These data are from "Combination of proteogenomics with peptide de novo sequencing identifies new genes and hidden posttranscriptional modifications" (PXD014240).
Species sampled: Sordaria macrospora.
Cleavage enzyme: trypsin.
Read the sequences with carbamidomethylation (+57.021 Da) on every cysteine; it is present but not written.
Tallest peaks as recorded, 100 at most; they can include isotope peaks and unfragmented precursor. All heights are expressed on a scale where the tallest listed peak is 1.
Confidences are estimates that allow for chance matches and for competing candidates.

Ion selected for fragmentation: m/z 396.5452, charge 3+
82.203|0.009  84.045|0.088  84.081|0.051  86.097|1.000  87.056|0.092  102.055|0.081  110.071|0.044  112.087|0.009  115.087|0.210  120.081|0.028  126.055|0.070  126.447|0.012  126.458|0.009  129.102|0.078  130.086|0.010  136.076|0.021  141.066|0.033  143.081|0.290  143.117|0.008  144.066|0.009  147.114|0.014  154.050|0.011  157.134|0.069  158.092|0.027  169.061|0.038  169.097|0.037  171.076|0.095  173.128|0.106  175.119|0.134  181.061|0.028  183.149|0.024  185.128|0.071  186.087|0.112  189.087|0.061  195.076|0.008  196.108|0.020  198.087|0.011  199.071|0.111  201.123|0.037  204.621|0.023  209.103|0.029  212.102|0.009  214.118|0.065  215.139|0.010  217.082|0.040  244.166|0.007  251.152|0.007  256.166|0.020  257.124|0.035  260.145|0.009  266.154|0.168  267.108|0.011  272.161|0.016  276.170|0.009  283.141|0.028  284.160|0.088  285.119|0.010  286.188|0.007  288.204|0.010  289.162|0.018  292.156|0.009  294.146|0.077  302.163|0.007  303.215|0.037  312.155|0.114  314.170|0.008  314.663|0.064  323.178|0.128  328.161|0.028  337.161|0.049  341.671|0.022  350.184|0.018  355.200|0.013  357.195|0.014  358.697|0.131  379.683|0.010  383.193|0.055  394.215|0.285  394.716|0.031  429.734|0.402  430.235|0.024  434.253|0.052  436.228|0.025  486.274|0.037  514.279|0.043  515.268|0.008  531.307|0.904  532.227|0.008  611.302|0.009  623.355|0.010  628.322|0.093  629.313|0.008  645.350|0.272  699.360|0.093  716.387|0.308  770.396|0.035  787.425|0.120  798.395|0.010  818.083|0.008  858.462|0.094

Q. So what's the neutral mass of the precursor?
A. A neutral mass of 1186.614 Da follows from (m/z − 1.00728) × 3.

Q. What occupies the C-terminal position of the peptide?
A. Arginine [R].

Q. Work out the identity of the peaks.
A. 84.045 E-H2O immonium, 84.081 K-NH3 immonium, 86.097 L/I immonium, 87.056 N immonium, 102.055 a1, 112.087 R-NH3 immonium, 115.087 int(AA-CO), 143.081 int(AA), 157.134 int(IA-CO), 158.092 y1-NH3, 173.128 int(SI-CO), 175.119 y1, 185.128 int(IA), 186.087 int(AN), 189.087 a2, 199.071 b2-H2O, 201.123 int(SI), 212.102 int(NP), 214.118 int(AAA), 217.082 b2, 256.166 int(IAA), 257.124 int(AAN), 260.145 int(MK), 266.154 y4 2+, 272.161 int(SIA), 283.141 int(ANP), 286.188 y2-NH3, 303.215 y2, 312.155 b3-H2O, 314.663 y5-NH3 2+, 323.178 y5 2+, 328.161 int(AAAN), 350.184 y6-NH3 2+, 357.195 int(PMK), 358.697 y6 2+, 383.193 b4-H2O, 394.215 y7 2+, 394.716 y7 2+ iso1, 429.734 y8 2+, 430.235 y8 2+ iso1, 434.253 y3, 486.274 y9 2+, 514.279 y4-NH3, 531.307 y4, 628.322 y5-NH3, 645.350 y5, 699.360 y6-NH3, 716.387 y6, 770.396 y7-NH3, 787.425 y7, 858.462 y8

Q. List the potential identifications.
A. ESIAAANPMKR
Chance of being right: 0.99

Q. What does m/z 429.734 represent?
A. m/z: 429.734 | Ion: y8 2+ | Description: the last 8 residues (AAANPMKR), charge 2+

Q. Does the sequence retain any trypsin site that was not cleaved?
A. No cut occurred after K10, so the count is 1.

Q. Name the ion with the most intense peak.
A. For m/z 86.097, the assignment is L/I immonium: the immonium ion of leucine or isoleucine.